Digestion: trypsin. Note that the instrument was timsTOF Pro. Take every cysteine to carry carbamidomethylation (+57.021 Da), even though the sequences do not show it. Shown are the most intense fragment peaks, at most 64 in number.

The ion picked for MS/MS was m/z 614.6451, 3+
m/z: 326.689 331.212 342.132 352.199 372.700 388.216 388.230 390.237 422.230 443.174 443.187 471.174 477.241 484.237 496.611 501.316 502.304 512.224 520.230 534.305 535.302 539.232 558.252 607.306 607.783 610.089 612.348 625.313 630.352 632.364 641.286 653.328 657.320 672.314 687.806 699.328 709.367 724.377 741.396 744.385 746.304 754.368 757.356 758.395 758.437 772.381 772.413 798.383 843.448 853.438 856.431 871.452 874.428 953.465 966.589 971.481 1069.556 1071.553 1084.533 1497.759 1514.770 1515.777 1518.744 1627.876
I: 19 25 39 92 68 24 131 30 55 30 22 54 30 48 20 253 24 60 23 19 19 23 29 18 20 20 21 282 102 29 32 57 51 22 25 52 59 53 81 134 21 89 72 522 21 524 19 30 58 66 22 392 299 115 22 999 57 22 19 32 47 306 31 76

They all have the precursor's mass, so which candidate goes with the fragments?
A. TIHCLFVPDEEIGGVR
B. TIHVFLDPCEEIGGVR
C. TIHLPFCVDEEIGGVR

Choice A (TIHCLFVPDEEIGGVR). Matched b and y ions: 11 for A, 5 for B and 6 for C.

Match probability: 99%
Assignments: 971.481 (y9+), 772.381 (b6+), 871.452 (b7+), 874.428 (y8+), 625.313 (b5+), 501.316 (y5+), 744.385 (a6+), 388.230 (y4+), 953.465 (y9-H2O+), 630.352 (y6+), 352.199 (b3+), 754.368 (b6-H2O+), 741.396 (y7-H2O+), 853.438 (b7-H2O+), 512.224 (b4+), 471.174 (int. PDEE), 484.237 (a4+), 342.132 (int. PDE), 477.241 (y9-H2O++), 558.252 (int. HCLF), 331.212 (y3+), 612.348 (y6-H2O+), 607.306 (b5-H2O+)